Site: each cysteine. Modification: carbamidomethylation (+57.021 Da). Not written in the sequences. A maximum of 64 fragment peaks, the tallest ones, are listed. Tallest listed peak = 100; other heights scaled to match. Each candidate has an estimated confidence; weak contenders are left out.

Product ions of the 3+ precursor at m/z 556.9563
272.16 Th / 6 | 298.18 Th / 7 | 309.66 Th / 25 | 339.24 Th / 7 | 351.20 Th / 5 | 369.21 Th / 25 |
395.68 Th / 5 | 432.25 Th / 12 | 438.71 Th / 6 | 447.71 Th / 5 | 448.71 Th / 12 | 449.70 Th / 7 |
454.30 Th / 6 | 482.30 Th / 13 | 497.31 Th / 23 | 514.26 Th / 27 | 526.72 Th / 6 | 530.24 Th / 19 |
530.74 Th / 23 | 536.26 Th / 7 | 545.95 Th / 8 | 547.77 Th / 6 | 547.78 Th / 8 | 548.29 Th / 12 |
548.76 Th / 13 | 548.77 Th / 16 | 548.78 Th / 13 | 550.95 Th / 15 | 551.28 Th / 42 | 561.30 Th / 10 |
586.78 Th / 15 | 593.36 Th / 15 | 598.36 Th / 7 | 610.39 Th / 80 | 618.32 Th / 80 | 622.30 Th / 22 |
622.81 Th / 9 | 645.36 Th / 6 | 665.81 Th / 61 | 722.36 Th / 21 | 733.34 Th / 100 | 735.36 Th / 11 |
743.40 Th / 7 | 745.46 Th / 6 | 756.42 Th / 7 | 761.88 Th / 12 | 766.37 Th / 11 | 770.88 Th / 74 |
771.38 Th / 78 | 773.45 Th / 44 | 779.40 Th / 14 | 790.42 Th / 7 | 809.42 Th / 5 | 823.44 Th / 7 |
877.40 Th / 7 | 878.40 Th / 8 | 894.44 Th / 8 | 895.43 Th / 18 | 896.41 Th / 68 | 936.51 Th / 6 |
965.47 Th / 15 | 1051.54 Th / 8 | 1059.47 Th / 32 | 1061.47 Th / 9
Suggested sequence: KPISAIYYDGEKER [0.99]
Formula: C75H117N19O24
Mass error: -2.9 ppm
Neutral mass: 1667.847 Da
Order taken from the database: K12-R14
Annotated peaks: y3 = 432.25 | y4 = 561.30 | y5 = 618.32 | y5^2 = 309.66 | y6 = 733.34 | y7 = 896.41 | y7^2 = 448.71 | y8 = 1059.47 | y8^2 = 530.24 | y9^2 = 586.78 | y10^2 = 622.30 | y11^2 = 665.81 | y12^2 = 722.36 | y13^2 = 770.88 | y13^3 = 514.26 | b3 = 339.24 | b5 = 497.31 | b6 = 610.39 | b7 = 773.45 | b8 = 936.51 | b9 = 1051.54 | y7-H2O = 878.40 | y13-H2O^2 = 761.88 | b6-NH3 = 593.36 | b7-NH3 = 756.42 | a7 = 745.46 | precursor-H2O^3 = 550.95 | precursor-NH3^3 = 551.28 | int(PIS) = 298.18 | int(PISA) = 369.21 | int(PISAI) = 482.30 | int(PISAIY) = 645.36 | y8^2 isotope = 530.74 | y13^2 isotope = 771.38

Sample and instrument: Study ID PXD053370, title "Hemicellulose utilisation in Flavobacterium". Derived from Flavobacterium sp. F52. The digestion used trypsin. MS used: Orbitrap Fusion.